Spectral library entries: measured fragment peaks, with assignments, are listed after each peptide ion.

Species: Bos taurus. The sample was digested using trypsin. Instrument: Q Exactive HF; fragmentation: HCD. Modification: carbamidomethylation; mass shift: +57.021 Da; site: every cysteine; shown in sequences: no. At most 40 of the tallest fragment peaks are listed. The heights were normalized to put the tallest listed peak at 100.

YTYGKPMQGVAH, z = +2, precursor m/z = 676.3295
mz: 1087.531 rel: 13 label: y10
mz: 1020.514 rel: 20
mz: 924.473 rel: 19 label: y9
mz: 739.354 rel: 87 label: y7
mz: 659.309 rel: 54
mz: 658.295 rel: 56
mz: 584.287 rel: 19 label: PMQGVA internal
mz: 544.271 rel: 13 label: y10 2+
mz: 513.249 rel: 17 label: PMQGV internal
mz: 434.186 rel: 34
mz: 429.245 rel: 11
mz: 414.270 rel: 83
mz: 410.171 rel: 11 label: b3-H2O
mz: 383.202 rel: 13 label: y4
mz: 357.156 rel: 11 label: PMQ internal
mz: 349.187 rel: 13 label: YGK internal
mz: 333.187 rel: 13
mz: 319.161 rel: 30
mz: 301.187 rel: 100
mz: 265.118 rel: 24 label: b2
mz: 263.139 rel: 26
mz: 247.108 rel: 25 label: b2-H2O
mz: 244.166 rel: 60
mz: 237.123 rel: 46 label: a2
mz: 235.146 rel: 16
mz: 229.121 rel: 12
mz: 227.114 rel: 42 label: y2
mz: 226.157 rel: 14
mz: 215.141 rel: 20
mz: 204.134 rel: 49
mz: 202.085 rel: 13
mz: 201.123 rel: 30
mz: 192.103 rel: 21
mz: 186.124 rel: 51
mz: 175.119 rel: 42
mz: 156.077 rel: 90 label: y1
mz: 147.113 rel: 24
mz: 136.076 rel: 57 label: immonium Y
mz: 129.102 rel: 58
mz: 110.071 rel: 40 label: immonium H
Probability correct: 0.99